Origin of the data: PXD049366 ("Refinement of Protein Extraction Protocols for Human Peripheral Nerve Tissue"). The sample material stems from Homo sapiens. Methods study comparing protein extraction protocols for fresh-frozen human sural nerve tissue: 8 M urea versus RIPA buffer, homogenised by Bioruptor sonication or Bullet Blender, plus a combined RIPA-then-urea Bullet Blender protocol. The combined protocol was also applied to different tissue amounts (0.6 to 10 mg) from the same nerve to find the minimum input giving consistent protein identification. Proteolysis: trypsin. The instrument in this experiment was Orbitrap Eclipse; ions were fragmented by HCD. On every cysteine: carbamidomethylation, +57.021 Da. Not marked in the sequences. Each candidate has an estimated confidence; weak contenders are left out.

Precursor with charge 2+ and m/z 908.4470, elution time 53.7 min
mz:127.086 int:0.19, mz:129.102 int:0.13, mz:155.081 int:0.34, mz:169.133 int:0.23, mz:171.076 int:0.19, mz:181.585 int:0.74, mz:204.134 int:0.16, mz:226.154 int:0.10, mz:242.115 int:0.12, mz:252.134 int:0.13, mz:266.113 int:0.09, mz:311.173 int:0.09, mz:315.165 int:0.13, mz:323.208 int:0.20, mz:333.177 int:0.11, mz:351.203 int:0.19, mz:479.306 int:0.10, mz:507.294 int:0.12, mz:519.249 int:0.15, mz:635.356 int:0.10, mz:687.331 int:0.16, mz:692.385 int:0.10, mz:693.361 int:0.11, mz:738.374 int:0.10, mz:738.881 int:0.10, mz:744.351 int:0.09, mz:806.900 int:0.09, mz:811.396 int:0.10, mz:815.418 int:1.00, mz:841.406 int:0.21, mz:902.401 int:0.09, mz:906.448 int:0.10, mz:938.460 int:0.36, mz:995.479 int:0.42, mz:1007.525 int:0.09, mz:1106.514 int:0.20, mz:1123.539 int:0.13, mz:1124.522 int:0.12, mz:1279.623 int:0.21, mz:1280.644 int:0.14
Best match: GEPGPVGVQGPPGPAGEEGK (secure, 99%)
Modifications: none
Elemental formula: C78H122N22O28
Calculated monoisotopic mass: 1814.8799 Da
Precursor mass error: -0.2 ppm
Cleavages seen: 11 of 19
Protein: Collagen alpha-1(I) chain (COL1A1, P02452)
Observed mass: 1814.879 Da
Stretches of unproven order: G1-E2, P3-G4, P5-V6, G7-V8, P14-E17, G19-K20
Labelled peaks:
m/z 127.09: int(PG-CO)
m/z 129.10: y1-H2O
m/z 155.08: int(PG)
m/z 204.13: y2
m/z 252.13: int(PGP)
m/z 266.11: b3-H2O
m/z 311.17: int(GPVG)
m/z 315.17: y3-H2O
m/z 333.18: y3
m/z 351.20: int(PGPV)
m/z 507.29: int(PGPVGV)
m/z 687.33: y7
m/z 693.36: b8
m/z 738.37: y16 2+
m/z 738.88: y16 2+ isotope
m/z 744.35: y8
m/z 806.90: y18-NH3 2+
m/z 815.42: y18 2+
m/z 841.41: y9
m/z 938.46: y10
m/z 995.48: y11
m/z 1106.51: y12-NH3
m/z 1123.54: y12
m/z 1279.62: y14